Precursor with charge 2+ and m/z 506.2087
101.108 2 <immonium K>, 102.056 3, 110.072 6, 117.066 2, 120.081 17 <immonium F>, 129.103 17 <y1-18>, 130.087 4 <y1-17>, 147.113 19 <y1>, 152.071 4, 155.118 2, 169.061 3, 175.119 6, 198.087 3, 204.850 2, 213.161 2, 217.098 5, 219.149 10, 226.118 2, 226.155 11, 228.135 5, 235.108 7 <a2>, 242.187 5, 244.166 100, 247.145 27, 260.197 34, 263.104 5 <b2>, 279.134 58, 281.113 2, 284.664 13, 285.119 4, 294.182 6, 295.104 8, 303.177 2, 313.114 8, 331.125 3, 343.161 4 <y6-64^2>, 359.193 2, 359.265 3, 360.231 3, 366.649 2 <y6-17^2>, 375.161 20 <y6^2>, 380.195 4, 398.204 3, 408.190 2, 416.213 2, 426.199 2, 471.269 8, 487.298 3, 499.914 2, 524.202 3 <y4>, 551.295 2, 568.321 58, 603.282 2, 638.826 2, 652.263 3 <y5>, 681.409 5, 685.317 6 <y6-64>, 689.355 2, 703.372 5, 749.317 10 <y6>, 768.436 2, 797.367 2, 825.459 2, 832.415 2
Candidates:
* FDPQDM[Oxidation]DK (confidence 0.99)
PTMs: oxidation on M6
Elemental formula: C42H62N10O17S
Precursor mass error: +1.3 ppm
Matched intensity: 21%
Bonds covered: 4 of 7
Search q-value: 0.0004
Measured neutral mass: 1010.403 Da
Order not fixed by the main ion series: F1-D2, D5-D7
Another precursor seems to contribute: EGGSLPPQAR, charge 2, m/z 506.26; its peaks: y1 175.119, b4 331.125, y4 471.269, y5 568.321, y6 681.409, y7 768.436, y8 825.459

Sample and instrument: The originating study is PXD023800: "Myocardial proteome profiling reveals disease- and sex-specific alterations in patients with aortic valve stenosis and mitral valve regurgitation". The origin of the sample is Homo sapiens. Recorded for this sample: run type: pooled QC; method: Q Exactive HF-X, label-free data-dependent acquisition, unfractionated. Enzymatic digestion was performed using trypsin. MS/MS fragmentation: HCD.